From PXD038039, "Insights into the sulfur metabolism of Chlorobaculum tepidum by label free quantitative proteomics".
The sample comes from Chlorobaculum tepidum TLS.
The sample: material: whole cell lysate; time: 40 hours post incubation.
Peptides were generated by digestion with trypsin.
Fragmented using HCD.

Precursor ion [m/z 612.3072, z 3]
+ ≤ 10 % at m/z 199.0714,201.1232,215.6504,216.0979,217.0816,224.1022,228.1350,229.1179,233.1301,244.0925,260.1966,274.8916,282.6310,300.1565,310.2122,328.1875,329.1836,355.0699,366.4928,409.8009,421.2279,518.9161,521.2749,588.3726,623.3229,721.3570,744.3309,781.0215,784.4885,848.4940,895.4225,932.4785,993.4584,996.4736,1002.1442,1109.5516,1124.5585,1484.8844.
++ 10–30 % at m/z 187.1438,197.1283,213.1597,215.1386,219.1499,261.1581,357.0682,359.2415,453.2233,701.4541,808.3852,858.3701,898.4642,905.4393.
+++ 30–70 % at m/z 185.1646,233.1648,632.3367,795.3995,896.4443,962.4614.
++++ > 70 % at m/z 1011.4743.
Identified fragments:
y2 +IK	260.1966
y3^2 +L	187.1438
y5 +NT	588.3726
y6 +L	701.4541
y7 +M(ox)	848.4940
b3 +GGT	216.0979
b7	744.3309
b8 +N	858.3701
y7-CH4SO	784.4885
Top candidate: GGTDRQENEM(ox)LNTLIK (probable)
Elemental formula: C74H127N23O29S
Monoisotopic mass: 1833.8891 Da
Precursor mass error: +5.8 ppm
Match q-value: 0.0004
From protein: Vitamin B12-dependent ribonucleotide reductase (CT0578, Q8KEV4)
Residues: 287-302
Protein's organism: Chlorobaculum tepidum
Residues whose order the peaks leave open: G1-T3, D4-E7, N12-T13, I15-K16
Likely also present: VIDTYGTDALR (2+), giving b2 213.1597, b3 328.1875, y3 359.2415, y6 632.3367, y7 795.3995, y8 896.4443, y9 1011.4743, y10 1124.5585